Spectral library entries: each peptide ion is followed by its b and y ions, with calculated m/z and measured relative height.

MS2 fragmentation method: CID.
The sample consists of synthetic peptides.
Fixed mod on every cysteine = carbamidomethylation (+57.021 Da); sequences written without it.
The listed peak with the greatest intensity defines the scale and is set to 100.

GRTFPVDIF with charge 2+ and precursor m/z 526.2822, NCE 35
<peaks>
166.086	7 y1
279.170	3 y2
387.201	4 b7²⁺
394.197	4 y3
443.743	100 b8²⁺
462.246	5 b4
590.318	4 y5
658.367	5 b6
773.394	13 b7
886.478	24 b8
</peaks>

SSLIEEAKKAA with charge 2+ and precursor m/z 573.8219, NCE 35
<peaks>
175.071	2 b2
288.155	20 b3
289.187	14 y3
373.706	15 y7²⁺
401.239	13 b4
417.282	13 y4
429.732	3 b8²⁺
430.248	23 y8²⁺
486.790	48 y9²⁺
488.319	23 y5
493.779	10 b9²⁺
529.298	100 b10²⁺
530.282	43 b5
617.362	27 y6
659.325	4 b6
730.362	14 b7
746.404	60 y7
858.457	7 b8
859.488	30 y8
972.572	6 y9
986.552	19 b9
</peaks>

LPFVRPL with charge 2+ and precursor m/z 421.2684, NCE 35
<peaks>
211.144	7 b2
229.155	2 y2
316.200	13 y5²⁺
358.213	3 b3
364.726	100 y6²⁺
385.256	6 y3
484.324	7 y4
613.382	2 b5
631.393	29 y5
728.445	5 y6
</peaks>

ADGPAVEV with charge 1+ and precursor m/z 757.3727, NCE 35
<peaks>
341.146	2 b4
412.183	10 b5
511.251	100 b6
514.287	10 y5
571.309	18 y6
640.294	73 b7
</peaks>

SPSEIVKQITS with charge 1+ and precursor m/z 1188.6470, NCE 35
<peaks>
401.167	2 b4
514.251	8 b5
576.335	8 y5
613.319	17 b6
675.404	6 y6
741.414	12 b7
788.488	2 y7
869.473	30 b8
917.530	3 y8
982.557	100 b9
1004.562	8 y9
1083.604	51 b10
1101.615	2 y10
</peaks>

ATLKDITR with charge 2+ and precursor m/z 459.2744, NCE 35
<peaks>
173.092	9 b2
175.119	18 y1
276.167	8 y2
316.690	18 y5²⁺
321.695	2 b6²⁺
372.219	3 b7²⁺
373.232	80 y6²⁺
389.251	52 y3
414.271	12 b4
423.756	44 y7²⁺
504.278	100 y4
529.298	23 b5
632.373	70 y5
642.382	5 b6
743.430	8 b7
745.457	32 y6
</peaks>